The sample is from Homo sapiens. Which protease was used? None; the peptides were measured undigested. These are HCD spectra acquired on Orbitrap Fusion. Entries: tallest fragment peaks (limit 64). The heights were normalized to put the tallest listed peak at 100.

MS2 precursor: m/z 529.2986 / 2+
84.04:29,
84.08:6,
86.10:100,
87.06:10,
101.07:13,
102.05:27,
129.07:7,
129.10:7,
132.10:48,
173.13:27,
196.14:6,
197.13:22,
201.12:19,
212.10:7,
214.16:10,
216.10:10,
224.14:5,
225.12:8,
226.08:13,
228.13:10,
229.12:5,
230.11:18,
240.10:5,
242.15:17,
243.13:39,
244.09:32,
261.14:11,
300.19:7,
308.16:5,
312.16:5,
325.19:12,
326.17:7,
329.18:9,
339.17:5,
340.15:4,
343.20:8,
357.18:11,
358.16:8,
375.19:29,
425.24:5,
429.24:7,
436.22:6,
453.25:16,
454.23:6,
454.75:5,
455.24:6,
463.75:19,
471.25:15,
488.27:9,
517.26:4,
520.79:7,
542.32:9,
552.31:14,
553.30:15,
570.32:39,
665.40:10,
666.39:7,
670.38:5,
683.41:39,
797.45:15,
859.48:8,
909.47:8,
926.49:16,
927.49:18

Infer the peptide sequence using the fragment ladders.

With m/z 529.2986 and charge 2+, the precursor has a neutral mass of 1056.583 Da.

y ions: C-terminus first, starting mass water plus a proton (19.018):
y1 132.10: +113.08 = L/I
y2 261.14: +129.04 = E
y3 375.19: +114.05 = N
y4 488.27: +113.08 = L/I
From the final y ion to the whole peptide (MH+): 569.32 = a gap, not read here

Reading the b ions from the N-terminus, with a proton (1.007) as the start:
b2 242.15: +241.14 = possibly L/I + Q (order not shown)
b3 343.20: +101.05 = T
b4 471.25: +128.05 = Q
b5 570.32: +99.07 = V
b6 683.41: +113.09 = L/I
b7 797.45: +114.04 = N
b8 926.49: +129.04 = E
Beyond the last b ion, up to the whole peptide (MH+, less water): 113.09 = L/I

That gives [241.14 Da]TQVLNEL; these steps do not settle the rest. Read L as L or I.

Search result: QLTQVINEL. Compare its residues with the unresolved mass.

Gap 241.14 -> QL (241.143)
The peptide's calculated mass is 1056.582 Da.

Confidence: 99%
Matched peaks: 132.10 y1; 261.14 y2; 375.19 y3; 488.27 y4; 242.15 b2; 343.20 b3; 471.25 b4; 570.32 b5; 683.41 b6; 797.45 b7; 926.49 b8; 243.13 y2-H2O; 357.18 y3-H2O; 358.16 y3-NH3; 224.14 b2-H2O; 225.12 b2-NH3; 325.19 b3-H2O; 326.17 b3-NH3; 453.25 b4-H2O; 454.23 b4-NH3; 552.31 b5-H2O; 553.30 b5-NH3; 665.40 b6-H2O; 909.47 b8-NH3; 101.07 a1; 214.16 a2; 520.79 precursor-NH3(2+); 212.10 internal TQ-H2O; 216.10 internal NE-CO; 226.08 internal NE-H2O; 228.13 internal QV; 230.11 internal TQ; 244.09 internal NE; 329.18 internal TQV; 84.04 imm E-H2O; 86.10 imm L/I; 87.06 imm N; 102.05 imm E; 927.49 b8 iso1